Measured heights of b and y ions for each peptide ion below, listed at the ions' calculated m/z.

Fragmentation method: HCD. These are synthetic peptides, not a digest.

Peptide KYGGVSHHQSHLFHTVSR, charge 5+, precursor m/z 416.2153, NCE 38
[
- 136.074 (100) = imm(Y)
- 175.119 (23) = y1
- 262.151 (30) = y2
- 300.167 (9) = y5 2+
- 332.167 (3) = b9 3+
- 349.187 (4) = b3
- 361.219 (23) = y3
- 373.701 (2) = y6 2+
- 406.208 (2) = b4
- 462.267 (36) = y4
- 498.772 (2) = y8 2+
- 599.326 (24) = y5
- 674.847 (2) = y11 2+
- 729.368 (7) = b7
- 746.394 (22) = y6
- 859.478 (10) = y7
- 996.537 (3) = y8
- 1083.569 (5) = y9
- 1211.628 (2) = y10
]

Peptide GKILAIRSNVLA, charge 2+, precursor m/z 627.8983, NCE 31
[
- 186.124 (87) = b2
- 203.139 (23) = y2
- 299.208 (51) = b3
- 412.292 (19) = b4
- 420.277 (2) = b8 2+
- 477.298 (30) = b9 2+
- 483.329 (15) = b5
- 526.832 (75) = b10 2+
- 583.374 (39) = b11 2+
- 596.413 (5) = b6
- 599.388 (3) = y11 2+
- 659.383 (16) = y6
- 752.514 (6) = b7
- 772.468 (34) = y7
- 839.546 (4) = b8
- 843.505 (72) = y8
- 953.589 (12) = b9
- 956.589 (100) = y9
- 1052.657 (37) = b10
- 1069.673 (63) = y10
]

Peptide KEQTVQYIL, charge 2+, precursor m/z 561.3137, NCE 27
[
- 132.102 (13) = y1
- 245.186 (13) = y2
- 293.663 (3) = b5 2+
- 357.693 (18) = b6 2+
- 386.203 (3) = b3
- 408.249 (2) = y3
- 439.224 (12) = b7 2+
- 487.251 (4) = b4
- 495.766 (1) = b8 2+
- 536.308 (2) = y4
- 586.320 (15) = b5
- 714.378 (64) = b6
- 877.441 (100) = b7
- 990.525 (17) = b8
]

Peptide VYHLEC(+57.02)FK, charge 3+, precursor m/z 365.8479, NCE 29
[
- 147.113 (12) = y1
- 257.145 (1) = b4 2+
- 294.181 (13) = y2
- 400.198 (5) = b3
- 417.202 (100) = y6 2+
- 454.212 (23) = y3
- 498.734 (33) = y7 2+
- 583.254 (24) = y4
- 696.339 (72) = y5
- 833.397 (7) = y6
]

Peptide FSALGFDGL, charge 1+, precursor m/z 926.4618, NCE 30
[
- 189.123 (22) = y2
- 235.108 (30) = b2
- 304.150 (76) = y3
- 306.145 (100) = b3
- 419.229 (15) = b4
- 451.219 (37) = y4
- 476.250 (39) = b5
- 508.240 (35) = y5
- 621.324 (41) = y6
- 623.319 (11) = b6
- 692.361 (20) = y7
- 738.346 (11) = b7
]

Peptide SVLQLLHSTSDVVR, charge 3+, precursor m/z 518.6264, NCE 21
[
- 187.108 (21) = b2
- 300.192 (3) = b3
- 450.730 (3) = y8 2+
- 507.272 (5) = y9 2+
- 563.814 (8) = y10 2+
- 575.315 (3) = y5
- 627.844 (16) = y11 2+
- 684.386 (100) = y12 2+
- 763.394 (1) = y7
]

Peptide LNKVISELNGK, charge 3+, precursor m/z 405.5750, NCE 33
[
- 147.113 (96) = y1
- 204.134 (100) = y2
- 216.134 (8) = y4 2+
- 228.134 (31) = b2
- 318.177 (92) = y3
- 356.229 (28) = b3
- 431.261 (64) = y4
- 455.298 (90) = b4
- 494.295 (5) = y9 2+
- 560.304 (32) = y5
- 647.336 (86) = y6
- 760.420 (61) = y7
- 784.456 (6) = b7
- 859.488 (37) = y8
]